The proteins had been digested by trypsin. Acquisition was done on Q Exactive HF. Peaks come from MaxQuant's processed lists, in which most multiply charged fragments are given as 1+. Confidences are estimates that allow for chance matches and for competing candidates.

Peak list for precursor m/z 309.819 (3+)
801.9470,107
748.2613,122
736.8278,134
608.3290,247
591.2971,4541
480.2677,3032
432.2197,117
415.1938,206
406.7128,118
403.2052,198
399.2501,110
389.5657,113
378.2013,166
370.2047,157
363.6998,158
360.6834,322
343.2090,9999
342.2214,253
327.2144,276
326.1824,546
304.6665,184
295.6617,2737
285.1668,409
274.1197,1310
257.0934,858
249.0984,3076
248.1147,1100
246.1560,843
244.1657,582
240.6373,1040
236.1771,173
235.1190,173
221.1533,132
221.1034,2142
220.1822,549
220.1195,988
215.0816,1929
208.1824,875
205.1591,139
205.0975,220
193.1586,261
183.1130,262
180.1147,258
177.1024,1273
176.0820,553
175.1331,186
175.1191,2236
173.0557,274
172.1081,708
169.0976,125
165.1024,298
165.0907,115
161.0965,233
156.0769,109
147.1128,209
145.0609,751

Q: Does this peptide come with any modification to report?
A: No, nothing to report.

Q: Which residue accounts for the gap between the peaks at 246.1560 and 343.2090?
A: The difference is 97.0530, which corresponds to proline (P), residue mass 97.0528.

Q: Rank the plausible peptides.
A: DGFQHPAR, 0.99

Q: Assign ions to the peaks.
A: {"175.1191": "y1", "246.1560": "y2", "343.2090": "y3", "172.1081": "y3^2", "480.2677": "y4", "240.6373": "y4^2", "608.3290": "y5", "304.6665": "y5^2", "378.2013": "y6^2", "406.7128": "y7^2", "173.0557": "b2", "326.1824": "y3-17", "591.2971": "y5-17", "145.0609": "a2", "169.0976": "int(PA)", "177.1024": "int(GF-28)", "205.0975": "int(GF)", "235.1190": "int(HP)"}